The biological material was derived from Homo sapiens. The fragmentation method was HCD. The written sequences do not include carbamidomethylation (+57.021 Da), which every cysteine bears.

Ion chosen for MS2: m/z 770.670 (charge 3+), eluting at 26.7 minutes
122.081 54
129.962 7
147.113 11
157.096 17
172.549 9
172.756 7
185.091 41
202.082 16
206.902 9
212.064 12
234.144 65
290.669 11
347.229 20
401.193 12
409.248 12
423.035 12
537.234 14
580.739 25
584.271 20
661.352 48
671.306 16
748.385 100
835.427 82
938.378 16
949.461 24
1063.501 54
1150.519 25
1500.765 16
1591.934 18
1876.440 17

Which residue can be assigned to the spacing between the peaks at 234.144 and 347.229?
Spacing 113.085 -> leucine or isoleucine (L/I), residue mass 113.084.

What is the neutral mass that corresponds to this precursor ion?
Multiplying (m/z − 1.00728) by 3 gives a neutral mass of 2308.988 Da.

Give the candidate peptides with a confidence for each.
{"PSPSTNSSSNNSSNNSSGEQLSK": 0.90}

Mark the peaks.
y7	748.39
y8	835.43
y2	234.14
y10	1063.50
y6	661.35
b2	185.09
y11	1150.52
y9	949.46
y3	347.23
b6	584.27
a2	157.10
b7	671.31
internal-NS	202.08
y1	147.11

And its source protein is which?
RNA-binding motif, single-stranded-interacting protein 3 (RBMS3, Q6XE24), residues 38 to 60.

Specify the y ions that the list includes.
y1, y2, y3, y6, y7, y8, y9, y10 and y11.

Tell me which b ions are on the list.
b2, b6 and b7.